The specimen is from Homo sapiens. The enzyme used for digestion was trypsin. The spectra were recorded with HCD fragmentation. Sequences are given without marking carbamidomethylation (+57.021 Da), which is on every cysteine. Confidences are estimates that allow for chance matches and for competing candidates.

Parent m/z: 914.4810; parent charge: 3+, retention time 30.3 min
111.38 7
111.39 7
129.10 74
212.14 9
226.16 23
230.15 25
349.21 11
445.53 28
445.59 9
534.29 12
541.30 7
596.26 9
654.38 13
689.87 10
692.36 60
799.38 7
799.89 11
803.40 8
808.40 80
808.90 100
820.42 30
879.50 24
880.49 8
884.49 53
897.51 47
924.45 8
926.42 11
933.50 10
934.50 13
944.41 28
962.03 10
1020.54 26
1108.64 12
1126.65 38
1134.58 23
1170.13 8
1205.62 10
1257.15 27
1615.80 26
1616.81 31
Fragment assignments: 808.90 = y16^2 iso1, 808.40 = y16^2, 129.10 = y1-H2O, 692.36 = y7, 1126.65 = b10, 1616.81 = y16 iso1, 820.42 = y8, 1020.54 = y10, 1615.80 = y16, 230.15 = b2, 1134.58 = y11, 226.16 = KP internal, 654.38 = PKSDIL internal, 534.29 = y5, 1108.64 = b10-H2O, 799.89 = y16-NH3^2, 349.21 = y3, 1205.62 = y12, 933.50 = y9, 212.14 = b2-H2O, 803.40 = y8-NH3, 541.30 = PKSDI internal
Best hit: TKPKSDILKDPPSEANSIQSANATTK
Certainty: fairly high
Competing matches: none
Mods: none | Elemental formula: C116H197N33O43 | Calculated monoisotopic mass: 2740.4243 Da | Intensity explained: 67% | Cleavages seen: 10 of 25 | Source protein: RING1 and YY1-binding protein (RYBP, Q8N488) | Position in protein: 111-136 | Order not fixed by the main ion series: T1-K2, P3-D10, P11-E14, S20-A21, N22-A23, T24-K26